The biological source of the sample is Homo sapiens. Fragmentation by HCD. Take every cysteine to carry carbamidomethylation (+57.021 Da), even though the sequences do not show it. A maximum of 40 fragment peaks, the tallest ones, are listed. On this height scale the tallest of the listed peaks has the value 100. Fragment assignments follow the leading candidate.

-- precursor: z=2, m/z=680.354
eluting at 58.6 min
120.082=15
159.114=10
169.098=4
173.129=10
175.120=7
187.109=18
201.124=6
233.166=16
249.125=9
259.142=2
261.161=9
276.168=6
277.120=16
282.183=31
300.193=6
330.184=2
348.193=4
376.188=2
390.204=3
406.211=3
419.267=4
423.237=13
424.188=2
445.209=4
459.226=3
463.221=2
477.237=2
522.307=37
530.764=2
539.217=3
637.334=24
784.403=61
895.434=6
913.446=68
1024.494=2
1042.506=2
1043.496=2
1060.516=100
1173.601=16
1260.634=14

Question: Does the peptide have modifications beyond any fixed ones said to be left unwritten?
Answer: Modifications to report: none.

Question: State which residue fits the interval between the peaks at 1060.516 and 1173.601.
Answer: Gap of 113.085 observed, consistent with residue mass 113.084 for leucine or isoleucine (L/I).

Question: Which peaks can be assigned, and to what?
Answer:
m/z 175.120: y1 +R
m/z 276.168: y2 +T
m/z 423.237: y3 +F
m/z 522.307: y4 +V
m/z 637.334: y5 +D
m/z 784.403: y6 +F
m/z 913.446: y7 +E
m/z 1060.516: y8 +F
m/z 530.764: y8^2
m/z 1173.601: y9 +I
m/z 1260.634: y10 +S
m/z 187.109: b2 +VS
m/z 300.193: b3 +I
m/z 259.142: y2-NH3
m/z 406.211: y3-NH3
m/z 895.434: y7-H2O
m/z 1042.506: y8-H2O
m/z 1043.496: y8-NH3
m/z 169.098: b2-H2O
m/z 282.183: b3-H2O
m/z 159.114: a2
m/z 173.129: int SI-CO
m/z 201.124: int SI
m/z 233.166: int IF-CO
m/z 249.125: int FT
m/z 261.161: int IF
m/z 277.120: int FE
m/z 330.184: int SIF-H2O
m/z 348.193: int SIF
m/z 390.204: int IFE
m/z 424.188: int FEF
m/z 463.221: int DVFT
m/z 477.237: int SIFE
m/z 539.217: int FEFD
m/z 120.082: immonium F

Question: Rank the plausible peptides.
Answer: VSIFEFDVFTR (confidence 99%)

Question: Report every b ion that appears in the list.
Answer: b2 and b3.

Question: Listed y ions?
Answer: y1, y2, y3, y4, y5, y6, y7, y8, y9 and y10.

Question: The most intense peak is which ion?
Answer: m/z 1060.516 = y8; the last 8 residues (FEFDVFTR), charge 1+.

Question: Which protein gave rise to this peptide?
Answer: E3 ubiquitin-protein ligase CBL-C (CBLC, Q9ULV8), residues 206 to 216.